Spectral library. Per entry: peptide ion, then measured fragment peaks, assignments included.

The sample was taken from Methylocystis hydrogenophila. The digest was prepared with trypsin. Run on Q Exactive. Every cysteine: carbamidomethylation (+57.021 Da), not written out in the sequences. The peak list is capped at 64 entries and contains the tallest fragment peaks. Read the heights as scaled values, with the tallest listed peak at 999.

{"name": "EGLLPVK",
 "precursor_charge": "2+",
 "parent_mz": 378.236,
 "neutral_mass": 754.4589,
 "x": [70.066, 72.081, 84.045, 84.081, 86.097, 102.055, 129.102, 130.086, 141.066, 143.118, 147.113, 169.061, 169.134, 171.113, 171.149, 183.150, 187.071, 197.128, 199.144, 199.181, 211.144, 234.145, 246.181, 254.150, 282.144, 300.156, 325.225, 343.234, 347.167, 367.234, 388.255, 444.280, 456.318, 487.326, 557.368, 569.402, 626.424],
 "abundance": [72, 102, 39, 23, 999, 40, 55, 50, 14, 53, 225, 30, 125, 19, 63, 16, 17, 113, 27, 21, 21, 11, 67, 42, 32, 12, 12, 519, 11, 26, 11, 33, 83, 12, 25, 12, 14],
 "assignment": ["imm(P)", "imm(V)", "imm(E-H2O)", "imm(K-NH3)", "imm(L/I)", "a1", "y1-H2O", "y1-NH3", "", "internal GL-CO", "y1", "b2-H2O", "internal PV-CO", "internal GL", "", "internal LP-CO", "b2", "internal PV", "", "", "internal LP", "", "y2", "", "b3-H2O", "b3", "y3-H2O", "y3", "", "", "", "", "y4", "", "", "y5", "y6"]}
Probability: 0.99

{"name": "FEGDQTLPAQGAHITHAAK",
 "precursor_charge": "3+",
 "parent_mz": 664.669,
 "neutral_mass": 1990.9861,
 "x": [147.092, 147.112, 169.097, 175.119, 186.091, 186.124, 187.144, 212.103, 218.151, 230.114, 244.093, 244.166, 249.123, 258.145, 276.134, 277.118, 289.187, 297.156, 301.114, 334.140, 359.100, 360.156, 384.150, 402.162, 449.166, 452.737, 456.209, 495.183, 497.236, 508.769, 515.249, 527.293, 528.276, 552.798, 578.292, 592.317, 592.817, 601.326, 640.375, 646.320, 647.335, 656.319, 657.866, 675.358, 684.368, 708.393, 739.446, 763.909, 777.435, 800.345, 838.515, 849.446, 858.446, 904.462, 905.493, 911.409, 913.451, 984.505, 1033.555, 1055.539, 1104.588, 1123.422, 1201.642, 1314.723],
 "abundance": [274, 124, 67, 117, 113, 65, 67, 63, 81, 72, 79, 54, 819, 72, 71, 376, 72, 74, 90, 90, 235, 62, 109, 120, 84, 61, 145, 58, 93, 72, 61, 100, 68, 53, 56, 65, 96, 999, 72, 80, 92, 64, 243, 61, 55, 130, 74, 146, 120, 66, 62, 66, 207, 53, 227, 143, 78, 68, 57, 75, 67, 54, 780, 54],
 "assignment": ["", "y1", "internal PA", "", "", "", "", "internal QT-H2O", "y2", "internal QT", "internal DQ", "", "a2", "", "", "b2", "y3", "internal PAQ", "internal GDQ", "b3", "", "", "", "internal GDQT", "b4", "", "", "", "", "y10-NH3^2+", "", "y5", "", "y11^2+", "", "y12-H2O^2+", "y12-NH3^2+", "y12^2+", "y6", "", "", "", "y13^2+", "", "", "y14^2+", "", "y15-NH3^2+", "y7", "", "", "y17-H2O^2+", "y17^2+", "", "y9", "", "", "", "y10", "", "y11", "", "y12", "y13"]}
Probability: 0.99

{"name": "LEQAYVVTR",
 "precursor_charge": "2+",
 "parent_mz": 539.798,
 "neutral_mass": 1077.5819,
 "x": [84.045, 84.081, 86.097, 101.071, 102.055, 110.072, 120.081, 129.066, 129.102, 130.086, 136.076, 141.102, 143.118, 147.113, 155.082, 159.113, 169.097, 171.113, 172.108, 173.092, 173.128, 175.119, 176.107, 191.117, 197.128, 200.103, 201.087, 201.123, 204.134, 207.112, 215.139, 221.129, 235.108, 240.098, 242.150, 243.134, 249.123, 258.108, 276.166, 311.135, 329.150, 371.192, 375.235, 409.729, 417.211, 440.293, 442.229, 455.225, 473.235, 474.303, 637.367, 657.297, 702.418, 708.404, 711.483, 782.529, 819.438, 831.458, 836.462, 837.477, 838.366, 879.579, 947.492, 965.503],
 "abundance": [165, 94, 999, 396, 117, 59, 303, 45, 105, 42, 216, 42, 235, 80, 51, 52, 47, 167, 46, 52, 104, 153, 82, 46, 65, 76, 44, 40, 46, 81, 686, 99, 45, 109, 150, 379, 60, 54, 147, 86, 51, 160, 336, 429, 45, 304, 48, 62, 217, 330, 544, 125, 59, 661, 59, 46, 131, 111, 811, 202, 42, 78, 46, 136],
 "assignment": ["imm(E-H2O)", "", "imm(L/I)", "imm(Q)", "imm(E)", "", "", "", "", "", "imm(Y)", "", "", "", "", "", "", "", "internal QA-CO", "", "internal VT-CO", "y1", "", "", "", "internal QA", "", "internal VT", "", "internal AY-CO", "a2", "", "internal AY", "internal EQ-H2O", "", "b2", "", "internal EQ", "y2", "", "", "b3", "y3", "y7-H2O^2+", "", "", "b4", "", "", "y4", "y5", "", "", "y6", "", "", "y7-NH3", "", "y7", "", "", "", "y8-H2O", "y8"]}
Probability: 0.99

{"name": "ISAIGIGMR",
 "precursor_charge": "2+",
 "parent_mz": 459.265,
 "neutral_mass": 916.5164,
 "x": [69.071, 70.066, 72.082, 84.045, 84.081, 86.097, 101.071, 110.072, 112.088, 120.081, 127.087, 129.103, 131.082, 136.076, 143.118, 157.134, 158.093, 159.077, 173.129, 175.119, 177.103, 183.113, 183.148, 185.129, 185.165, 187.145, 199.181, 201.123, 205.097, 209.128, 211.145, 242.150, 244.166, 254.150, 259.144, 272.160, 276.167, 304.165, 308.177, 329.183, 346.154, 357.250, 363.181, 405.209, 476.266, 516.264, 518.292, 522.304, 533.287, 598.329, 615.346, 646.370, 717.407, 771.439, 786.433, 804.440],
 "abundance": [36, 119, 353, 28, 16, 999, 26, 21, 16, 115, 14, 30, 14, 17, 15, 81, 18, 21, 200, 78, 19, 143, 31, 22, 28, 13, 17, 130, 137, 17, 18, 14, 14, 226, 16, 78, 54, 16, 215, 18, 22, 29, 60, 34, 39, 20, 34, 18, 423, 17, 376, 165, 272, 29, 21, 311],
 "assignment": ["", "", "", "", "", "imm(L/I)", "", "", "imm(R-NH3)", "", "", "", "internal SA-CO", "", "", "internal AI-CO", "y1-NH3", "internal SA", "a2", "y1", "", "b2-H2O", "", "internal AI", "", "", "", "b2", "", "", "", "internal AIG", "a3", "b3-H2O", "", "b3", "", "", "", "internal SAIG", "y3-NH3", "", "y3", "", "y4", "y5-NH3", "", "", "y5", "", "", "y6", "y7", "", "y8-H2O", "y8"]}
Probability: 0.99